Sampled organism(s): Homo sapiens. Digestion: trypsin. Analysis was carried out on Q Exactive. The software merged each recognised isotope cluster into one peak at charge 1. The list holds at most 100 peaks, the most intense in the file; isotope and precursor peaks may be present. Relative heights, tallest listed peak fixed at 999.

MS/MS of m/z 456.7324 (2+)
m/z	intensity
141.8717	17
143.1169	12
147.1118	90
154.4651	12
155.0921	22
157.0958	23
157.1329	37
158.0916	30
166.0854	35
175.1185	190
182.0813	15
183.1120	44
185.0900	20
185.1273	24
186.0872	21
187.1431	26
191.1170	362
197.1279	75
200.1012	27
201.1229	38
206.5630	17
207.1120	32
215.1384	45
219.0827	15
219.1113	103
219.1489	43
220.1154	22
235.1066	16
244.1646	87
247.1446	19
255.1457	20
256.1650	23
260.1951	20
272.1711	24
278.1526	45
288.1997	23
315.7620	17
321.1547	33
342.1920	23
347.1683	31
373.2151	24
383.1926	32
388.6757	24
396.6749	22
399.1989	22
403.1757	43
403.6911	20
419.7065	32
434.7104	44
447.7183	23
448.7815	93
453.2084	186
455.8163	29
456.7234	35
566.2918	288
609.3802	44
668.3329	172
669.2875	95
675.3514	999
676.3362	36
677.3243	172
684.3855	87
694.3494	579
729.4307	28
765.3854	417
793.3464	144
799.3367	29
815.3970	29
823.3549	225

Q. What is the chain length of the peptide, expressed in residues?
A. 7 residues long.

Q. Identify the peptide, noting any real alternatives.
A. FAQLDYR, 0.98

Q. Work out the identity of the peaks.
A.
y5	694.3494
y6	765.3854
a2	191.1170
y4	566.2918
y1	175.1185
y3	453.2084
y5-NH3	677.3243
b2	219.1113
y5-H2O	676.3362
y2-NH3	321.1547
y6++	383.1926
b3	347.1683
y1-NH3	158.0916
internal AQ	200.1012
b2 iso1	220.1154

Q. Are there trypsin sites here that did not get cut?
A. No missed sites.

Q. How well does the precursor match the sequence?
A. m/z (calc) = 456.7323; error = +0.1 ppm.

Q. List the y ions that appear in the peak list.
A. y1, y3, y4, y5 and y6.

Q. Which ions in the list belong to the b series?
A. b2 and b3.